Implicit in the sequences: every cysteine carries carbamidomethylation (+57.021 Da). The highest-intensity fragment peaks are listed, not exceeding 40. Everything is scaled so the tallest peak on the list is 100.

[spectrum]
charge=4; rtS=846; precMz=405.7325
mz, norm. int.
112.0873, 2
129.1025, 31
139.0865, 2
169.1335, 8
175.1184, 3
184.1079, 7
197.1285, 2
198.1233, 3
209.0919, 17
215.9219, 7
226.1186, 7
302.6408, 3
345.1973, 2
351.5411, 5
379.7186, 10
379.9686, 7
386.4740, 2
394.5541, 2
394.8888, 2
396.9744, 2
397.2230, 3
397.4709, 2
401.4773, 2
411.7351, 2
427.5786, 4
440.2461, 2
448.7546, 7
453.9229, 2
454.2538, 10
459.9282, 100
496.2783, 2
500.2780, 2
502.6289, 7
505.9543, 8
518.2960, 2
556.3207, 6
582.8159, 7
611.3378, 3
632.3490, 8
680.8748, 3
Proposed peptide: NKPVERPSRPQVGR (99%)
Mods: none
Theoretical neutral mass: 1618.9016 Da
Cleavages seen: 8 of 13
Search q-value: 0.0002
Source protein: Hematopoietic lineage cell specific protein (EmuJ_000936900, A0A068YEF2)
Residues: 228-241
Taxon: Echinococcus multilocularis
Precursor neutral mass: 1618.901 Da
Order not fixed by the main ion series: P7-R9, P10-G13
Fragment assignments: 112.0873 (immonium R-NH3); 169.1335 (int. PV-CO); 175.1184 (y1+); 197.1285 (int. PV); 226.1186 (b2-NH3+); 345.1973 (y12++++); 351.5411 (y9+++); 394.5541 (y10+++); 394.8888 (y10+++ isotope); 401.4773 (prec-NH3++++); 427.5786 (y11+++); 440.2461 (y8-NH3++); 448.7546 (y8++); 459.9282 (y12+++); 502.6289 (y13+++); 518.2960 (y9-NH3++); 556.3207 (y5+); 582.8159 (y10-NH3++); 632.3490 (y11-NH3++); 680.8748 (y12-NH3++)

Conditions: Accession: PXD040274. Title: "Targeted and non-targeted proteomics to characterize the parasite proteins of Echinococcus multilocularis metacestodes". Taxonomy: Echinococcus multilocularis. The study characterises the proteome of in vitro grown Echinococcus multilocularis metacestodes, comparing vesicle tissue, vesicle fluid and conditioned culture medium, plus vesicle fluid from infected mice, and uses targeted proteomics to follow uptake of HA-tagged antigen B subunits. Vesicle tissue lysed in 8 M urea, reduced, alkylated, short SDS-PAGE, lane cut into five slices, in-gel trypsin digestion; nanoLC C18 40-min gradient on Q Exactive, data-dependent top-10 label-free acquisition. Sample conditions: material: metacestode vesicle tissue; method: nanoLC C18, Q Exactive, data-dependent label-free. The sample was digested using trypsin. Fragment ions were generated by HCD.